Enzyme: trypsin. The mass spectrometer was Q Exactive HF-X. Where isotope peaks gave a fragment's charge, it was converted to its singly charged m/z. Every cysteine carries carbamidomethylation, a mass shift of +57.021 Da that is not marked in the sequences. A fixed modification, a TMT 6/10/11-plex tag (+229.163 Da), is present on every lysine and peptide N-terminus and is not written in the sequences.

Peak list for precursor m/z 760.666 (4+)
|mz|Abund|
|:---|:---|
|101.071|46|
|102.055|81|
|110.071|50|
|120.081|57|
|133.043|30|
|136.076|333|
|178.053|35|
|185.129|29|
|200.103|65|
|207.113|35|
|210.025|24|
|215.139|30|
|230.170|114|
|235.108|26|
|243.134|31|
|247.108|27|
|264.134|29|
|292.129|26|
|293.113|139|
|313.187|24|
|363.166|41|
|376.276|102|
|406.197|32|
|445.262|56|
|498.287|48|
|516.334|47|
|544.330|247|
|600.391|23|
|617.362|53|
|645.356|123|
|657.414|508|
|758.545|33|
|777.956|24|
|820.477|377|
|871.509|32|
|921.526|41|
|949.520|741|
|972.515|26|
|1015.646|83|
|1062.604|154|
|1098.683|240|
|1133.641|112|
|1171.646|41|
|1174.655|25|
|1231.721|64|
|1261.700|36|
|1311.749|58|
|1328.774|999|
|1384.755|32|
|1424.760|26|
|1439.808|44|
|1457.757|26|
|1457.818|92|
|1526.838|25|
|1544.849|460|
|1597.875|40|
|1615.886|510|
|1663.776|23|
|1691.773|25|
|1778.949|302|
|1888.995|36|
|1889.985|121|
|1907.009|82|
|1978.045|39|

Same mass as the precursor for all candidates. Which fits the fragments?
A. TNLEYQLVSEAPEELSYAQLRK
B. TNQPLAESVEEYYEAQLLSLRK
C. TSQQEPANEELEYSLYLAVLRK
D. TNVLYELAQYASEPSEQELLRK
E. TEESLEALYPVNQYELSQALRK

D

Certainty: very high, 99%
Ion assignments:
101.07	immonium Q
102.06	immonium E
136.08	immonium Y
185.13	internal LA
200.10	internal AQ
207.11	internal YA-CO
215.14	internal EL-CO
230.17	intact tag
235.11	internal YA
243.13	internal EL
264.13	internal QY-CO
292.13	internal QY
293.11	internal YE
313.19	internal LAQ
363.17	internal AQY
376.28	y1
406.20	internal LYE
445.26	b2
516.33	a3
544.33	b3
657.41	b4
758.55	y4
820.48	b5
921.53	a6
949.52	b6
1015.65	y6
1062.60	b7
1133.64	b8
1231.72	y8
1261.70	b9
1311.75	y9-NH3
1328.77	y9
1424.76	b10
1439.81	y10-H2O
1457.82	y10
1526.84	y11-H2O
1544.85	y11
1597.88	y12-H2O
1615.89	y12
1778.95	y13
1889.00	y14-H2O
1889.99	y14-NH3
1907.01	y14
1978.05	y15